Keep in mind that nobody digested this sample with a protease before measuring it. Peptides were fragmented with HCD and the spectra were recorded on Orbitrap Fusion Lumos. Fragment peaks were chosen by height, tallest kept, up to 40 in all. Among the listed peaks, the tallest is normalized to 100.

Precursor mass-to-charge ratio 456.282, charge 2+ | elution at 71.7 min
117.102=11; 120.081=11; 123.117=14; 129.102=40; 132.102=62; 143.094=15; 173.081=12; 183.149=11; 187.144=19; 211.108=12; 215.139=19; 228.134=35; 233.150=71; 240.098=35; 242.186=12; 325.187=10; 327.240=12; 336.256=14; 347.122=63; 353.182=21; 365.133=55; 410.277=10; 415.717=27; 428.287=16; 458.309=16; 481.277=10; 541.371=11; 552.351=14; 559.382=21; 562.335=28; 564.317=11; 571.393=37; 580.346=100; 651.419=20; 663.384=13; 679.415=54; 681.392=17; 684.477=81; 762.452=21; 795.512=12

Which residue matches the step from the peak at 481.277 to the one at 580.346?
Between the peaks lies a gap of 99.069, matching valine (V), for which the residue mass is 99.068.

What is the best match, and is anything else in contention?
(pyro)-QQIKVVTI
Confidence: 99%
Competing matches: nothing close

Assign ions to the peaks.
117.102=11 n/a; 120.081=11 n/a; 123.117=14 n/a; 129.102=40 n/a; 132.102=62 y1; 143.094=15 n/a; 173.081=12 n/a; 183.149=11 n/a; 187.144=19 n/a; 211.108=12 n/a; 215.139=19 y2-H2O; 228.134=35 n/a; 233.150=71 y2; 240.098=35 b2; 242.186=12 internal IK; 325.187=10 a3; 327.240=12 internal KVV; 336.256=14 n/a; 347.122=63 n/a; 353.182=21 b3; 365.133=55 n/a; 410.277=10 n/a; 415.717=27 n/a; 428.287=16 internal KVVT; 458.309=16 n/a; 481.277=10 b4; 541.371=11 y5-H2O; 552.351=14 a5; 559.382=21 y5; 562.335=28 b5-H2O; 564.317=11 n/a; 571.393=37 n/a; 580.346=100 b5; 651.419=20 a6; 663.384=13 n/a; 679.415=54 b6; 681.392=17 n/a; 684.477=81 n/a; 762.452=21 b7-H2O; 795.512=12 n/a

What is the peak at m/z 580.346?
The ion at m/z 580.346 is b5, corresponding to the first 5 residues (QQIKV), charge 1+.